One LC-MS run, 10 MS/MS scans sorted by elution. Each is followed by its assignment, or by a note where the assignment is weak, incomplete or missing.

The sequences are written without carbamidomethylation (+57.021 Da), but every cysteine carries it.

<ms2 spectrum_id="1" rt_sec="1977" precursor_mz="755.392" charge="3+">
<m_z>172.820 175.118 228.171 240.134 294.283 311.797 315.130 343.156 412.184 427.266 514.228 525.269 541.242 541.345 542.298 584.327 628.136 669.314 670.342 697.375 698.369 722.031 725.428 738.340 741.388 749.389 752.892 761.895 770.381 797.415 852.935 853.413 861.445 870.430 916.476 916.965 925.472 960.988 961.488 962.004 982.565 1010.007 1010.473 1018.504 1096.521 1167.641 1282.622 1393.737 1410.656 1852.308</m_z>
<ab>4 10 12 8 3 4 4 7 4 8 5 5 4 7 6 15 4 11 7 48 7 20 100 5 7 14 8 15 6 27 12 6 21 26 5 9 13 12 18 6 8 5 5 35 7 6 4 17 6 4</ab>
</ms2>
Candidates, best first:
- VKDAQQAEPEGQEKPSPAVVR picked at isotope +1 [high]
PTMs: none
Bonds covered: 13 of 20
Source protein: Protein PRRC2C isoform X2 (Prrc2c, A0A9J7JSD1)
Stretches of unproven order: V1-K2, P9-E10, G11-Q12, P15-S16, P17-V20
Peak annotations: {"175.118": "y1", "228.171": "b2", "315.130": "internal-DAQ", "412.184": "internal-PEGQ", "427.266": "y8 2+", "525.269": "b5-NH3", "541.345": "y5", "542.298": "b5", "584.327": "y11 2+", "697.375": "y13 2+", "725.428": "y7", "741.388": "b7", "749.389": "precursor-NH3 3+", "752.892": "y14-H2O 2+", "761.895": "y14 2+", "797.415": "y15 2+", "852.935": "y16-NH3 2+", "853.413": "b8-NH3", "861.445": "y16 2+", "870.430": "b8", "916.476": "y17-H2O 2+", "916.965": "y17-NH3 2+", "925.472": "y17 2+", "960.988": "y18 2+", "961.488": "y18 2+ 13C", "982.565": "y9", "1018.504": "y19 2+", "1096.521": "b10", "1167.641": "y11", "1393.737": "y13", "1410.656": "b13"}

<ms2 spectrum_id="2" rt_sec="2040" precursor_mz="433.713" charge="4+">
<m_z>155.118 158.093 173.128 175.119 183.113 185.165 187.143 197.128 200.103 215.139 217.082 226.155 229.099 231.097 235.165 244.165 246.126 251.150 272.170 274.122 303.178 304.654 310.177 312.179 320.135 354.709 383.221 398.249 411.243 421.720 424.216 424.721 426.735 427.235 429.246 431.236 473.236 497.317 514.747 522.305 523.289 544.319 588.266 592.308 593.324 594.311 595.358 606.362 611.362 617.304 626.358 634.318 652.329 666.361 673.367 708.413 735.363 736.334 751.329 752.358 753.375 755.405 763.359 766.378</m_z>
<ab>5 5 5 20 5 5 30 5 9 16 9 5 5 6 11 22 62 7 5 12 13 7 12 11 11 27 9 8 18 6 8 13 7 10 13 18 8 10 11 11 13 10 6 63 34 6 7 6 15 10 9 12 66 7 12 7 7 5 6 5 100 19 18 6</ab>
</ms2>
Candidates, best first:
- SKQEYDESGPSIVHR [fairly high]
PTMs: none
Bonds covered: 9 of 14
Stretches of unproven order: S1-E4, Y5-D6, S11-I12
Peak annotations: {"158.093": "y1-NH3", "175.119": "y1", "312.179": "y2", "354.709": "y6 2+", "383.221": "y7 2+", "411.243": "y3", "426.735": "y8 2+", "473.236": "b4", "611.362": "y5", "708.413": "y6", "751.329": "b6"}

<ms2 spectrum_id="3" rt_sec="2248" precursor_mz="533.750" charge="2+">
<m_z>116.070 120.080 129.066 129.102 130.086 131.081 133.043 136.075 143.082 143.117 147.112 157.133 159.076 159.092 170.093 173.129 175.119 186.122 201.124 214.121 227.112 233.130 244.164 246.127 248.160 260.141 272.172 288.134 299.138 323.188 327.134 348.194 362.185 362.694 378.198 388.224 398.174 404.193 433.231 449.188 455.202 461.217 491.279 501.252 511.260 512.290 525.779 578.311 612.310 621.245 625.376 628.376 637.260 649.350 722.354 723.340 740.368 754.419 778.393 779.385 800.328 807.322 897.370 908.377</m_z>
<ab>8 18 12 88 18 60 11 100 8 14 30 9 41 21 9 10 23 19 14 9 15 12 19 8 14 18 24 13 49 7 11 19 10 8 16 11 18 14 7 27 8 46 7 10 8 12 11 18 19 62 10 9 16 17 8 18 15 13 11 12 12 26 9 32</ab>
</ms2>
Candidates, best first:
- YYQTIGNHA [fairly high]
PTMs: none
Bonds covered: 5 of 8
Stretches of unproven order: G6-N7, H8-A9
Peak annotations: {"136.075": "Y immonium", "227.112": "y2", "299.138": "a2", "327.134": "b2", "398.174": "y4", "455.202": "b3", "511.260": "y5", "612.310": "y6", "722.354": "y7-H2O", "723.340": "y7-NH3", "740.368": "y7"}

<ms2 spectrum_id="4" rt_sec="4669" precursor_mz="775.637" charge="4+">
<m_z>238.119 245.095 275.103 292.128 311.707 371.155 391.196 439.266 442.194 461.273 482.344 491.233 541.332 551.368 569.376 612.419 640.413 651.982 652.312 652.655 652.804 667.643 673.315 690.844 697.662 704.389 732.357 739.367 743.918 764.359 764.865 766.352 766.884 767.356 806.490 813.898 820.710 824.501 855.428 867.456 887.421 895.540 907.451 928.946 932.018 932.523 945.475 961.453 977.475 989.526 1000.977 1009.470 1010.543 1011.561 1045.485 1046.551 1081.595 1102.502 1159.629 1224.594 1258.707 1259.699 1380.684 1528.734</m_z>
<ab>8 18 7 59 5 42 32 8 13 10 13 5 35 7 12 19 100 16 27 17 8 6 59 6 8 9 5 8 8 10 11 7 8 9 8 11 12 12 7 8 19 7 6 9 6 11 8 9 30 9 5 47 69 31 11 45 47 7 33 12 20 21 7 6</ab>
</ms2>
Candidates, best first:
- RVIISAPSADAPMFVMGMNQDKYDNSLK picked at isotope +1 [fairly high]
PTMs: none
Bonds covered: 11 of 27
Stretches of unproven order: R1-I4, P7-S8, P12-M18, N19-D21, Y23-D24, N25-K28
Peak annotations: {"311.707": "b6-H2O 2+", "371.155": "internal-PSAD", "439.266": "b9-H2O 2+", "442.194": "internal-PSADA", "461.273": "y4", "482.344": "b4", "551.368": "b5-H2O", "569.376": "b5", "612.419": "a6", "640.413": "b6", "673.315": "y17 3+", "739.367": "y6", "806.490": "b8-H2O", "824.501": "b8", "867.456": "y7", "895.540": "b9", "928.946": "b18-H2O 2+", "1009.470": "y17 2+", "1010.543": "b10", "1081.595": "b11", "1102.502": "y19 2+", "1224.594": "y10"}

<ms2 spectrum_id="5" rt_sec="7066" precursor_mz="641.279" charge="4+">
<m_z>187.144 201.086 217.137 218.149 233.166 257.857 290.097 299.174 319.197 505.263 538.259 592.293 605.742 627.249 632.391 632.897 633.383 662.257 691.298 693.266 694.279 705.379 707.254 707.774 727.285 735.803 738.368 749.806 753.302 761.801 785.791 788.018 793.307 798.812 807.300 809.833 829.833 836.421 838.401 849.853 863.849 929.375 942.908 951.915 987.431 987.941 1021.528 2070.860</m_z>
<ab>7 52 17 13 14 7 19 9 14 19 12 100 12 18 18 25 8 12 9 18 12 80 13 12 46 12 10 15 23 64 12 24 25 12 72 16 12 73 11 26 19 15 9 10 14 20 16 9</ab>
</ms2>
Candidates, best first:
- AESSDVANAVLDGADCIMLSGETAK with a calcium ion in place of two protons (+37.947 Da) (unlocalised) [low]
Peak annotations: {"201.086": "b2", "218.149": "y2", "290.097": "internal-SSD", "319.197": "y3", "505.263": "y5", "592.293": "y6", "705.379": "y7", "753.302": "y14 2+", "809.833": "y15 2+", "836.421": "y8", "942.908": "y18-H2O 2+", "951.915": "y18 2+", "987.431": "y19 2+"}

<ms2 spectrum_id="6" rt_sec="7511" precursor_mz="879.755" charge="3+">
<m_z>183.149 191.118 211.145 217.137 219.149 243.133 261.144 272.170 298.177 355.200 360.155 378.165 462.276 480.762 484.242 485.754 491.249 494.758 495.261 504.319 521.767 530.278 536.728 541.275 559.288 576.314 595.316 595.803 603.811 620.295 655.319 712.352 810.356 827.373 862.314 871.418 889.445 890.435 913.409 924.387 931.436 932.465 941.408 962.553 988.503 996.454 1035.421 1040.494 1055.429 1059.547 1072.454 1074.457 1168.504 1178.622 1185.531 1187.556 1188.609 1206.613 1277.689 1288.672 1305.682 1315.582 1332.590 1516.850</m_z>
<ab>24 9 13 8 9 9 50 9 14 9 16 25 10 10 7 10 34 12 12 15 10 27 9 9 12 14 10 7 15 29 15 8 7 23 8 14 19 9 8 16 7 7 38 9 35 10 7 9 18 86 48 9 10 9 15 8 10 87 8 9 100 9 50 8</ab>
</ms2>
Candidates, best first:
- KIGYNPDTVAFVPISGWNGDNMLE [fairly high]
PTMs: none
Bonds covered: 9 of 23
Stretches of unproven order: K1-Y4, P6-T8, P13-S15, G16-M22, L23-E24
Peak annotations: {"183.149": "internal-PI-CO", "211.145": "internal-PI", "243.133": "y2-H2O", "261.144": "y2", "298.177": "internal-PIS", "355.200": "internal-PISG", "462.276": "b4", "484.242": "internal-PDTVA", "485.754": "b9-H2O 2+", "494.758": "b9 2+", "495.261": "b9 2+ 13C", "521.767": "b10-NH3 2+", "530.278": "b10 2+", "541.275": "internal-PISGW", "559.288": "b5-NH3", "576.314": "b5", "603.811": "b11 2+", "655.319": "internal-PISGWN", "889.445": "b8", "988.503": "b9", "1035.421": "y9", "1059.547": "b10", "1178.622": "a11", "1188.609": "b11-H2O", "1206.613": "b11", "1277.689": "a12", "1305.682": "b12", "1332.590": "y12"}

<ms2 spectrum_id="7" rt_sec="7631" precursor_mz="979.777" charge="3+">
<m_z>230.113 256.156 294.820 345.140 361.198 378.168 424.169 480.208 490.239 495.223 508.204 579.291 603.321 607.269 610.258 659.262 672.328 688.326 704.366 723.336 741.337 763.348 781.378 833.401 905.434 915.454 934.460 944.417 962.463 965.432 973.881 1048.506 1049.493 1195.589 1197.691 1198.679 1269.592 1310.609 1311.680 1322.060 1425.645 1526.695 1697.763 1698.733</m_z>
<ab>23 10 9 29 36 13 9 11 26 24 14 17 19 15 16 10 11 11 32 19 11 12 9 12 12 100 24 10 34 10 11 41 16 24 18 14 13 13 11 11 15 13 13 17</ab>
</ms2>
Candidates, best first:
- TQDYVVGFTDLGNTDDFNTETLEWR picked at isotope +1 [fairly high]
- TQDYVVGFTDLGN[+0.9840]TDDFNTETLEWR [very low]
Either deamidation, or the instrument picked a heavier isotope.
PTMs: none
Bonds covered: 17 of 24
Source protein: Thioredoxin domain-containing protein 9 (Txndc9, A0A9J7EVQ7)
Stretches of unproven order: T1-Q2, V6-G7, F8-L11, G12-N13, W24-R25
Peak annotations, assuming the first: {"230.113": "b2", "345.140": "b3", "361.198": "y2", "378.168": "internal-DYV", "480.208": "a4", "490.239": "y3", "508.204": "b4", "603.321": "y4", "607.269": "b5", "688.326": "b6-H2O", "704.366": "y5", "763.348": "b7", "833.401": "y6", "934.460": "y7", "1048.506": "y8", "1195.589": "y9", "1310.609": "y10", "1425.645": "y11", "1526.695": "y12", "1697.763": "y14"}

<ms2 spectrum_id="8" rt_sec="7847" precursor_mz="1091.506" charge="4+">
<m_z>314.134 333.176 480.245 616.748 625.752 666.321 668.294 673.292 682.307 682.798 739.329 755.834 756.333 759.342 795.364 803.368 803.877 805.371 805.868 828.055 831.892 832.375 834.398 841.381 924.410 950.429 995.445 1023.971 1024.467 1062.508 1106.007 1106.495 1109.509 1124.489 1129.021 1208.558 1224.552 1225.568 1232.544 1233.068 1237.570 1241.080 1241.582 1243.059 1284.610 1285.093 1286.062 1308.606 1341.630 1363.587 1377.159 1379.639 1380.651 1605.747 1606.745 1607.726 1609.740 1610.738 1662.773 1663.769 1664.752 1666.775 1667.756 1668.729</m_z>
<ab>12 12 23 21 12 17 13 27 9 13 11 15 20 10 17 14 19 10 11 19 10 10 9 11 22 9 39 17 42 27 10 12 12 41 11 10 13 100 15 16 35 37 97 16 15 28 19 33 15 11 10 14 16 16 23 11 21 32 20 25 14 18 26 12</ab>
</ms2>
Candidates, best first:
- SSDCMKDDPLTLFVALSPQGTAQ[+0.9840]GELFLDDGHSFNYQTR picked at isotope +1 [low]
- SSDCMKDDPLTLFVALSPQGTAQGELFLDDGHSFN[+0.9840]YQTR picked at isotope +1 [very low]
- SSDCMKDDPLTLFVALSPQGTAQGELFLDDGHSFNYQ[+0.9840]TR picked at isotope +1 [very low]
- SSDCMKDDPLTLFVALSPQGTAQGELFLDDGHSFNYQTR picked at isotope +2 [very low]
Either deamidation, or the instrument picked a heavier isotope.
Peak annotations, assuming the first: {"616.748": "b11-H2O 2+", "625.752": "b11 2+", "673.292": "b12-H2O 2+", "682.307": "b12 2+", "755.834": "b13 2+", "756.333": "b13 2+ 13C", "805.371": "b14 2+", "805.868": "b14 2+ 13C", "828.055": "y22 3+", "831.892": "b15-H2O 2+", "832.375": "b15-NH3 2+", "1109.509": "y9", "1129.021": "y20 2+", "1224.552": "y10", "1233.068": "y22-NH3 2+", "1241.582": "y22 2+", "1285.093": "y23 2+", "1341.630": "y24 2+", "1363.587": "b12", "1377.159": "y25 2+", "1609.740": "b14", "1610.738": "b14 13C", "1662.773": "b15-H2O", "1663.769": "b15-NH3"}

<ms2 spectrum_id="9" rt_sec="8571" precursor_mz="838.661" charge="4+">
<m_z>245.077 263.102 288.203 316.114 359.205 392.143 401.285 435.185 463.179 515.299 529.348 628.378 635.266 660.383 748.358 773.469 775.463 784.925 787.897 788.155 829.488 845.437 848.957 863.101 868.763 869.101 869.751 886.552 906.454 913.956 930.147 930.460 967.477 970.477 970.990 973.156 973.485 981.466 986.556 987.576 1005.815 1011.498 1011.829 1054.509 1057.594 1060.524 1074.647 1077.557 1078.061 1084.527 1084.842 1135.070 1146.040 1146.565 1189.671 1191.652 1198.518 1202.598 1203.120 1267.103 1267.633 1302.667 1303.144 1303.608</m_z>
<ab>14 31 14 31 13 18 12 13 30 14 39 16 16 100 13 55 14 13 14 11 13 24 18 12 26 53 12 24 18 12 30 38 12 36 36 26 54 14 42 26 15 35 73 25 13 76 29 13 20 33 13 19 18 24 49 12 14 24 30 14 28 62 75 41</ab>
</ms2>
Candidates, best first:
- TAFDEAIAELDTLNEESYKDSTLIMQLLR + a sodium ion in place of a proton (+21.982 Da) (site open) [fairly high]
Peak annotations: {"245.077": "internal-DE", "263.102": "internal-FD", "288.203": "y2", "316.114": "internal-DEA", "392.143": "internal-FDE", "401.285": "y3", "435.185": "b4", "463.179": "internal-AFDE", "529.348": "y4", "635.266": "b6", "660.383": "y5", "748.358": "b7", "773.469": "y6", "848.957": "y14 2+", "868.763": "y22 3+", "869.101": "y22 3+ 13C", "886.552": "y7", "906.454": "y23 3+", "930.147": "y24 3+", "970.477": "y16 2+", "973.156": "y25 3+", "973.485": "y25 3+ 13C", "1011.498": "y26 3+", "1011.829": "y26 3+ 13C", "1057.594": "y9-NH3", "1060.524": "y27 3+", "1074.647": "y9", "1077.557": "y18 2+", "1078.061": "y18 2+ 13C", "1189.671": "y10", "1198.518": "b11", "1202.598": "y20 2+", "1267.103": "y21 2+", "1302.667": "y22 2+"}

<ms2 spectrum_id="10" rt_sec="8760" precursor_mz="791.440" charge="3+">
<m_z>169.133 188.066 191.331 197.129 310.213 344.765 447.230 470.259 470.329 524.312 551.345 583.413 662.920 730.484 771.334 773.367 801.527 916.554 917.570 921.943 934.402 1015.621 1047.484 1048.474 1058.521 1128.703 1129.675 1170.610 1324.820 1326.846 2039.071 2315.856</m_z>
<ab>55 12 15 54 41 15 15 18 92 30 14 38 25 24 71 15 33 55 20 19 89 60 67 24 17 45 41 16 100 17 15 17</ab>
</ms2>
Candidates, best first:
- NPCGLTQYIPVLVDAFLPLLK picked at isotope +1 [high]
PTMs: only the fixed ones
Bonds covered: 10 of 20
Stretches of unproven order: N1-Q7, P10-V11, P18-K21
Peak annotations: {"169.133": "internal-PV-CO", "197.129": "internal-PV", "310.213": "internal-IPV", "470.329": "y4", "583.413": "y5", "662.920": "y12 2+", "730.484": "y6", "771.334": "b7", "801.527": "y7", "916.554": "y8", "934.402": "b8", "1015.621": "y9", "1047.484": "b9", "1128.703": "y10", "1324.820": "y12"}

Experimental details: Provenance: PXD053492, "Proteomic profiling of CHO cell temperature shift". Sample species: Cricetulus griseus. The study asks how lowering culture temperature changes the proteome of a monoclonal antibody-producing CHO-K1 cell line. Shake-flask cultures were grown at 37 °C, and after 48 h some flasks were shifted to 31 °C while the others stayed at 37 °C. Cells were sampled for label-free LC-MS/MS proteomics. Conditions of this sample: strain: CHO-K1 (monoclonal antibody producing); material: cells; medium: SFM-II; treatment: 37 °C (no shift). Digestion enzyme: trypsin. Fragmentation: HCD; instrument: Orbitrap Eclipse.